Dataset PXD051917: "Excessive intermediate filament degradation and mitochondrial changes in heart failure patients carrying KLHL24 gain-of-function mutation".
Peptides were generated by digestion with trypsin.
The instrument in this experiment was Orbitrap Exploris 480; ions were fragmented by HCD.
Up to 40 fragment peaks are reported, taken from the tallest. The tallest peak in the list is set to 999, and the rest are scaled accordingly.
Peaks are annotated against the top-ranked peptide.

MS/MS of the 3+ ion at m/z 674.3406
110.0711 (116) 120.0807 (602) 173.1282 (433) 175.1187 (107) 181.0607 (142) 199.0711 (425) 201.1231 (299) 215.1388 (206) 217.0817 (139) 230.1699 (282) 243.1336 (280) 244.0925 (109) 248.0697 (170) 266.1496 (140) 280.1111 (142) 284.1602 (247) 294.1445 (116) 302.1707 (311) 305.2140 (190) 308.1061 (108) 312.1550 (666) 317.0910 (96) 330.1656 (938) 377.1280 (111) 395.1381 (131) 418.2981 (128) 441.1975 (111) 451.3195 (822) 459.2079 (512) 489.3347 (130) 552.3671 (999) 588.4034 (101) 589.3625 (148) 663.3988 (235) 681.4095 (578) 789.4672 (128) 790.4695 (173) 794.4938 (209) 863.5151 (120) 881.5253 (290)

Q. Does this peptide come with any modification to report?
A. Yes. The peptide carries the following: acetylation on the N-terminus, carbamidomethylation on C9 and a TMTpro tag on K15.

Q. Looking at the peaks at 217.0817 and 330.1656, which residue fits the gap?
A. Gap 113.0839: leucine or isoleucine (L/I), residue mass 113.0841.

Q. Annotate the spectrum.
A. 451.3195 [y1], 552.3671 [y2], 681.4095 [y3], 794.4938 [y4], 881.5253 [y5], 217.0817 [b2], 330.1656 [b3], 459.2079 [b4], 663.3988 [y3-H2O], 863.5151 [y5-H2O], 199.0711 [b2-H2O], 312.1550 [b3-H2O], 441.1975 [b4-H2O], 302.1707 [a3], 173.1282 [int SL-CO], 201.1231 [int SL], 215.1388 [int LE-CO], 243.1336 [int LE], 248.0697 [int SC(cam)], 280.1111 [int C(cam)F-CO], 308.1061 [int C(cam)F], 377.1280 [int SC(cam)F-H2O], 395.1381 [int SC(cam)F], 120.0807 [imm F], 305.2140 [whole tag]

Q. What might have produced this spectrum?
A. (ac)-SSLEISSSC(cam)FSLETK(tmtpro) (0.99)

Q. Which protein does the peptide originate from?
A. Molybdopterin synthase catalytic subunit (MOCS2, O96007), residues 2 to 16.

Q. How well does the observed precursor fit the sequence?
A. By calculation the m/z is 674.3405, which means an error of +0.2 ppm.

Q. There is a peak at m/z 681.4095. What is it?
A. The peak at m/z 681.4095 is assigned to y3, which represents the last 3 residues (ETK), charge 1+.

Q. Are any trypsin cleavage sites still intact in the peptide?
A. Zero missed sites.